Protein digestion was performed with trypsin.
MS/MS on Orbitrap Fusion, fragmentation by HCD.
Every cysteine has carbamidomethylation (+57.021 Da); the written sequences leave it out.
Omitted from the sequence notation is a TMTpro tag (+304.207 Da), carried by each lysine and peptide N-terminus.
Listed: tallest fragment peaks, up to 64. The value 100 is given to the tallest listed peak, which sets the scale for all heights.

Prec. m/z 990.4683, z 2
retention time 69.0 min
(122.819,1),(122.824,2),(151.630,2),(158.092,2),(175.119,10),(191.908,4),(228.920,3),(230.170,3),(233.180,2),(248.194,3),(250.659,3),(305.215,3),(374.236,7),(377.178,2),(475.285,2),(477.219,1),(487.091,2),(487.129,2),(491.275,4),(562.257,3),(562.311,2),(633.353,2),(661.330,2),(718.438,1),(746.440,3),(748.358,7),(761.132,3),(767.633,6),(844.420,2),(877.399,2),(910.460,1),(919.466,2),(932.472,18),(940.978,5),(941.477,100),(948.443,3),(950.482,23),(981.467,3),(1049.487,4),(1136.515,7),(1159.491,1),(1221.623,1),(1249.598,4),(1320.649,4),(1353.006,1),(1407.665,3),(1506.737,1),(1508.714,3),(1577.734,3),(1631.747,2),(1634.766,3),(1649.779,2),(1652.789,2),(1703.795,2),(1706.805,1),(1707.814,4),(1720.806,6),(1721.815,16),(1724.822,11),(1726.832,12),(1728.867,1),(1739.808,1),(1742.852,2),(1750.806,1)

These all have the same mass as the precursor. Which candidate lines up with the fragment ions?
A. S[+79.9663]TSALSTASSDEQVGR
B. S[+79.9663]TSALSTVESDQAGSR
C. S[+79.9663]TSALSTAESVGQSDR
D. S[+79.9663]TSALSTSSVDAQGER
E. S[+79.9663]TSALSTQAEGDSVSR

C
b and y ions with a match: 10 for A, 9 for B, 14 for C, 9 for D and 9 for E.

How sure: high, 99%
Fragment matches: [(941.477, "precursor-H3PO4^2+"), (175.119, "y1"), (1136.515, "y11"), (748.358, "y7"), (1249.598, "y12"), (1707.814, "b15-H3PO4"), (1049.487, "y10"), (1320.649, "y13"), (746.440, "b5-H3PO4"), (948.443, "y9"), (305.215, "whole tag"), (1407.665, "y14"), (1508.714, "y15"), (562.257, "y5"), (981.467, "precursor-H2O^2+"), (475.285, "b2-H3PO4"), (633.353, "b4-H3PO4"), (877.399, "y8"), (844.420, "b5"), (158.092, "y1-NH3"), (661.330, "y6"), (377.178, "y3"), (562.311, "b3-H3PO4"), (1221.623, "b10-H3PO4")]